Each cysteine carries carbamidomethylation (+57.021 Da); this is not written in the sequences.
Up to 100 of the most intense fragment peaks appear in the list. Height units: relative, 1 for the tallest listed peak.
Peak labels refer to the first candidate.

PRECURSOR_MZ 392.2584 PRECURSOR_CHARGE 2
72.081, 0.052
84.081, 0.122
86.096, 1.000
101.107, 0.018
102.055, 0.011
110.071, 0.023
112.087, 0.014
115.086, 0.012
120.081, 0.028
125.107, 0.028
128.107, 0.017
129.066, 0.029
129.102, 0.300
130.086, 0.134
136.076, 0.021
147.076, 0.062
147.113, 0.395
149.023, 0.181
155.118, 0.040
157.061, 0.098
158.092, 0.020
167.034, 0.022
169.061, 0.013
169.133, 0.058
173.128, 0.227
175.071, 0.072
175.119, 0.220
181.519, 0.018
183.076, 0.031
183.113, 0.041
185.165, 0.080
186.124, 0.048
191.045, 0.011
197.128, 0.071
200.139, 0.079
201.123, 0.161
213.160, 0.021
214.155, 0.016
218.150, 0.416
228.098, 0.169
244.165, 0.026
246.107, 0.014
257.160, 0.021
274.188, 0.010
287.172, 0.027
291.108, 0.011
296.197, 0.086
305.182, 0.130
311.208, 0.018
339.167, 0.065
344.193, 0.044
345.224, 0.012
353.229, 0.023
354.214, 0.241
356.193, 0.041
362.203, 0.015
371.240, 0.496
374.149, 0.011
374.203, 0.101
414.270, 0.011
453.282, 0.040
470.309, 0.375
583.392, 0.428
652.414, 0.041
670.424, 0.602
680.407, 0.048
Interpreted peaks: y1 +R = 175.12; y2 +V = 274.19; y3 +P = 371.24; y4 +V = 470.31; y5 +L = 583.39; y6 +S = 670.42; b2 +LS = 201.12; y1-NH3 = 158.09; y2-NH3 = 257.16; y3-H2O = 353.23; y3-NH3 = 354.21; y4-NH3 = 453.28; y6-H2O = 652.41; b2-H2O = 183.11; b3-H2O = 296.20; a2 = 173.13; int(VP-CO) = 169.13; int(LV-CO) = 185.17; int(VP) = 197.13; int(LV) = 213.16; immonium V = 72.08; immonium L/I = 86.10; immonium R-NH3 = 112.09
Match: LSLVPVR - confident
Modified residues: none
Calculated monoisotopic mass: 782.5014 Da
Bonds covered: 6 of 6
Protein: Small ribosomal subunit protein uS5 (RPS2, A0A125YUG3)
Position in protein: 142-148
Stretches of unproven order: none

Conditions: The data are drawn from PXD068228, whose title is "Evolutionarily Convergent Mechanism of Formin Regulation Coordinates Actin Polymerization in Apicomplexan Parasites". Species of origin: Toxoplasma gondii ME49. Experimental condition: strain: ME49; extract: in-gel tryptic digest. Peptides were generated by digestion with trypsin. Spectrometer: Orbitrap Eclipse.